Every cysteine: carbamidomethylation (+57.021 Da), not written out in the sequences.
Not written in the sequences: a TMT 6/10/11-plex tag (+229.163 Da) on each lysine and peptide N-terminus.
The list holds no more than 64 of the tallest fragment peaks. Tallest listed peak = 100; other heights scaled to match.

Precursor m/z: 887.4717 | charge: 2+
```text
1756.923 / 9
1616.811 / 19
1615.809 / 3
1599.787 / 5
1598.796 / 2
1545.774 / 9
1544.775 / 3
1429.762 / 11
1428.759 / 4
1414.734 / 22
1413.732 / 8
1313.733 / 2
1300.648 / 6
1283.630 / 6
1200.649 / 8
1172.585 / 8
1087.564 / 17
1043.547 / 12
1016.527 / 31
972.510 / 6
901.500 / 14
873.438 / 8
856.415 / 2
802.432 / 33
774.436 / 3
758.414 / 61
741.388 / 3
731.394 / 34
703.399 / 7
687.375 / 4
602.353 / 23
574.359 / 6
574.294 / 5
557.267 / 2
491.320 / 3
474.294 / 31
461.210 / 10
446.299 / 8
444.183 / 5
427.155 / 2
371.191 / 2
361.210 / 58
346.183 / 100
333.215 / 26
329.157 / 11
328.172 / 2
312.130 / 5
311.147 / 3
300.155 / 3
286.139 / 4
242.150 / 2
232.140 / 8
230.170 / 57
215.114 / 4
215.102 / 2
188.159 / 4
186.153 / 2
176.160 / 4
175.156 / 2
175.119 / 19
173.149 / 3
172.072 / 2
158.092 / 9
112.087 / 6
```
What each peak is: 175.119 -> y1; 232.140 -> y2; 346.183 -> y3; 461.210 -> y4; 574.294 -> y5; 687.375 -> y6; 758.414 -> y7; 873.438 -> y8; 972.510 -> y9; 1043.547 -> y10; 1172.585 -> y11; 1300.648 -> y12; 1413.732 -> y13; 361.210 -> b1; 474.294 -> b2; 602.353 -> b3; 731.394 -> b4; 802.432 -> b5; 901.500 -> b6; 1016.527 -> b7; 1087.564 -> b8; 1200.649 -> b9; 1313.733 -> b10; 1428.759 -> b11; 158.092 -> y1-NH3; 215.114 -> y2-NH3; 328.172 -> y3-H2O; 329.157 -> y3-NH3; 444.183 -> y4-NH3; 557.267 -> y5-NH3; 741.388 -> y7-NH3; 856.415 -> y8-NH3; 1283.630 -> y12-NH3; 333.215 -> a1; 446.299 -> a2; 574.359 -> a3; 703.399 -> a4; 774.436 -> a5; 172.072 -> NG internal; 215.102 -> VD internal; 242.150 -> LQ internal; 286.139 -> AVD internal; 300.155 -> EAV internal; 371.191 -> LQE internal; 112.087 -> immonium R-NH3; 230.170 -> cleaved tag
Top candidate: MLQEAVDALIDNGR - very high
Mods: only the fixed ones; Monoisotopic mass: 1772.9294 Da; Error: -0.3 ppm; Cleavages seen: 13 of 13; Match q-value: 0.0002; Precursor neutral mass: 1772.929 Da; Residues whose order the peaks leave open: none

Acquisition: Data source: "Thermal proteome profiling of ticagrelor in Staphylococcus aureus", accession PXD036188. Species sampled: Staphylococcus aureus. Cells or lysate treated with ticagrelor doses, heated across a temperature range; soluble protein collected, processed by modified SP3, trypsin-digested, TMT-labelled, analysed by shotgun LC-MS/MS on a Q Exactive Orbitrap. Experimental condition: tmt mix: ticagrelor doses and temperatures (2D thermal proteome profiling). Digestion was done with trypsin. Instrument: Q Exactive.